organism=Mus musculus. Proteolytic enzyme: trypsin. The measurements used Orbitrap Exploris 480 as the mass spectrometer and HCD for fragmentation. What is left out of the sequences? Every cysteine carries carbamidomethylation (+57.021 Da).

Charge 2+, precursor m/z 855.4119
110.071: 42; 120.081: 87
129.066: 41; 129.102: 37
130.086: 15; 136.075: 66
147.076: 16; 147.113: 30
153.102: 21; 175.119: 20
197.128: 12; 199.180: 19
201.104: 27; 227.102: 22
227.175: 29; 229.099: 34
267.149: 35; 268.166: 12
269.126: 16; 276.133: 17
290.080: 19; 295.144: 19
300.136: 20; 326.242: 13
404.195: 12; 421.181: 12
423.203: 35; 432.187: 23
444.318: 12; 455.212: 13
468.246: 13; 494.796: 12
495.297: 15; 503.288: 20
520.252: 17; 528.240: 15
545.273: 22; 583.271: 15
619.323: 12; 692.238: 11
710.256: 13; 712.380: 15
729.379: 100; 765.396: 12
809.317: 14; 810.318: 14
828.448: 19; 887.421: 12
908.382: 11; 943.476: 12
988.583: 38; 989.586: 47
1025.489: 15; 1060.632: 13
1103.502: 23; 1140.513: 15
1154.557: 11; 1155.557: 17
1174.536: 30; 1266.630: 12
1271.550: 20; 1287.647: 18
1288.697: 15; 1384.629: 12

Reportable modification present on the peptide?
No modifications to list.

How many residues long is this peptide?
It contains 14 residues.

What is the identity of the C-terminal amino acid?
Lysine, written K.

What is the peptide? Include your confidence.
1. FFQLACDVPELQDK [99%]

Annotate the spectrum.
120.081 immonium F, 129.102 y1-H2O+, 130.086 y1-NH3+, 147.113 y1+, 267.149 a2+, 295.144 b2+, 423.203 b3+, 468.246 PELQ internal, 503.288 y4+, 583.271 PELQD internal, 729.379 y6+, 828.448 y7+, 943.476 y8+, 1103.502 y9+, 1174.536 y10+

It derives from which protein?
Ras GTPase-activating-like protein IQGAP1 (Iqgap1, Q80UW7), residues 1265 to 1278.